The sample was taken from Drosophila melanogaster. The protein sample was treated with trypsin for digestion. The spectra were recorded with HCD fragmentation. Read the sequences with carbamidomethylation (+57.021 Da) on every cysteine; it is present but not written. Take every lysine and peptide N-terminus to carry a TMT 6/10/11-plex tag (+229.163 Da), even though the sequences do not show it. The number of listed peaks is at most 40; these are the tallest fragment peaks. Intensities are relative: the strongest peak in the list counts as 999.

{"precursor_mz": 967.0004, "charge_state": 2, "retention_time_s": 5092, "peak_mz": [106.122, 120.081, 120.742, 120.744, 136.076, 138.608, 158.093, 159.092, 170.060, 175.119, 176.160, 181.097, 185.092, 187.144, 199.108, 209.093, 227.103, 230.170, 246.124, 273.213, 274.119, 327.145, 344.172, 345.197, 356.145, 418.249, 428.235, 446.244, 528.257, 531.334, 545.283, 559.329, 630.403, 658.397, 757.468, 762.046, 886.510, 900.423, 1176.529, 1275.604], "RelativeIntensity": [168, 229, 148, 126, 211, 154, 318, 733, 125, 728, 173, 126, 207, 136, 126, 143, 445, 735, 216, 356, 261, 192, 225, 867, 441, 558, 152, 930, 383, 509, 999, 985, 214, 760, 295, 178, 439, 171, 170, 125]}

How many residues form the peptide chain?
Its length is 14 residues.

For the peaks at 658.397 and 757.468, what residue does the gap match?
Taking the difference yields 99.071, in agreement with valine (V), residue mass 99.068.

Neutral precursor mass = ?
Evaluating 2 × (m/z − 1.00728) gives 1931.986 Da.

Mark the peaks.
175.119 is y1 +R, 545.283 is y4 +PSW, 900.423 is y7 +PEE, 1176.529 is y9 +EF, 1275.604 is y10 +V, 345.197 is b1 +D, 446.244 is b2 +T, 559.329 is b3 +L, 658.397 is b4 +V, 757.468 is b5 +V, 886.510 is b6 +E, 158.093 is y1-NH3, 344.172 is y2-NH3, 528.257 is y4-NH3, 428.235 is b2-H2O, 418.249 is a2, 531.334 is a3, 630.403 is a4, 185.092 is int. PS, 199.108 is int. PE-CO, 209.093 is int. PE-H2O, 227.103 is int. PE, 246.124 is int. SW-CO, 274.119 is int. SW, 356.145 is int. PEE, 120.081 is F immonium, 159.092 is W immonium, 230.170 is tag ion

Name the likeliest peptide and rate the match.
* DTLVVEFPEEPSWR (prob. 99%)